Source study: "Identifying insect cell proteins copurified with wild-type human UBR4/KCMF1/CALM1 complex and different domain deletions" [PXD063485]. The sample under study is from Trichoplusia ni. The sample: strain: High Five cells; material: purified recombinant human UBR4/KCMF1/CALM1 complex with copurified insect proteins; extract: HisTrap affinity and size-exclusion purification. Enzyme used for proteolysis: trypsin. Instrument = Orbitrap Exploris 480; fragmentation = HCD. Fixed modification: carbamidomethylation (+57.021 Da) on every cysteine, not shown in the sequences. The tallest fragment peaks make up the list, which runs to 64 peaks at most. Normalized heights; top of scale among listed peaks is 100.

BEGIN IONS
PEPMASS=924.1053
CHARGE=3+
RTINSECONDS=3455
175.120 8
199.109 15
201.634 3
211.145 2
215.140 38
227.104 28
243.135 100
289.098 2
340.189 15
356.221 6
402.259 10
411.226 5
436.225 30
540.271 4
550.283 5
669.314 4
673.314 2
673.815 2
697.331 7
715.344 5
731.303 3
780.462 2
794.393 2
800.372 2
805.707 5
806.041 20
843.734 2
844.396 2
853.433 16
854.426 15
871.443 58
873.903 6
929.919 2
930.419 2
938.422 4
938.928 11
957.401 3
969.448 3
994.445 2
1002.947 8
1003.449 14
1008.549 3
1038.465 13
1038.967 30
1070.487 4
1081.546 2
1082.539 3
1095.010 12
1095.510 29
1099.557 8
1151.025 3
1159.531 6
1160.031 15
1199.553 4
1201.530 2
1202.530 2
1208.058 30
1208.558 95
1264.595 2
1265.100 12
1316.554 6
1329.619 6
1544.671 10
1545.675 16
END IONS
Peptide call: IEIPELAEECQLMDLDPEQDARR
Chance of being right: 99%
Modifications: only the fixed ones
Chemical formula: C115H188N32O43S2
Precursor mass error: -0.3 ppm
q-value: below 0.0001
Protein: DnaJ homolog subfamily A member 1 (LOC113500490, A0A7E5W8U8)
Observed mass: 2769.294 Da
Order not fixed by the main ion series: I1-E2, C10-L12, M13-D14, L15-D16, P17-D20, A21-R22
Ions assigned: y1 (175.120), y3 (402.259), y3++ (201.634), y7 (871.443), y7++ (436.225), y9 (1099.557), y9++ (550.283), y11++ (673.314), y14++ (873.903), y15++ (938.422), y16++ (1002.947), y17++ (1038.465), y18++ (1095.010), y19++ (1159.531), y20++ (1208.058), y20+++ (805.707), y21++ (1264.595), b2 (243.135), b3 (356.221), y7-H2O (853.433), y8-NH3 (969.448), y9-H2O (1081.546), y9-NH3 (1082.539), y15-NH3++ (929.919), y19-NH3++ (1151.025), y20-NH3++ (1199.553), a2 (215.140), internal PE-CO (199.109), internal IP (211.145), internal PE (227.104), internal CQ (289.098), internal EIP (340.189), internal PELA (411.226), internal PELAE (540.271), internal PELAEE (669.314), internal PEQDAR (697.331), y11++ isotope (673.815), y15-NH3++ isotope (930.419), y16++ isotope (1003.449), y17++ isotope (1038.967), y18++ isotope (1095.510), y19++ isotope (1160.031)